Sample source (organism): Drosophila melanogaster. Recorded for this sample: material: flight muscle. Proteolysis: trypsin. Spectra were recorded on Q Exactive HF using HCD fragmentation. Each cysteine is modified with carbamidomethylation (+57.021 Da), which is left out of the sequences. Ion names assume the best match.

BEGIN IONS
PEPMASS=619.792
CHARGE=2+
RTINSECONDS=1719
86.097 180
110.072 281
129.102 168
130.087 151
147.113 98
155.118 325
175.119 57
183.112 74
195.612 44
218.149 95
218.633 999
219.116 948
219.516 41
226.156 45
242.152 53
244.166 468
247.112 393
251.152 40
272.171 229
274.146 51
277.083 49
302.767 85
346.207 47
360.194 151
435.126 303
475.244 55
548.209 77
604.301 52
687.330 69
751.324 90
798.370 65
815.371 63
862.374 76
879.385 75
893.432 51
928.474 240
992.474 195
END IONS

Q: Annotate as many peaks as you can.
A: 219.116 -> a2 | 247.112 -> b2 | 928.474 -> y8-CH4SO | 992.474 -> y8 | 86.097 -> Imm-L/I | 129.102 -> y1-H2O | 130.087 -> y1-NH3 | 360.194 -> b3 | 147.113 -> y1 | 218.149 -> y2 | 751.324 -> y6 | 862.374 -> y7-NH3 | 879.385 -> y7 | 183.112 -> b2-CH4SO | 687.330 -> y6-CH4SO | 475.244 -> y4 | 242.152 -> internal LQ | 604.301 -> y5 | 277.083 -> internal M(+15.99)E | 346.207 -> y3

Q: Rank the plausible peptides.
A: M(+15.99)VLQM(+15.99)EEQAK - 99%

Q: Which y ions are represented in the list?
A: y1, y2, y3, y4, y5, y6, y7 and y8.

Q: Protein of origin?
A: Stretchin-Mlck, isoform R (Strn-Mlck, A1ZA73), residues 279 to 288.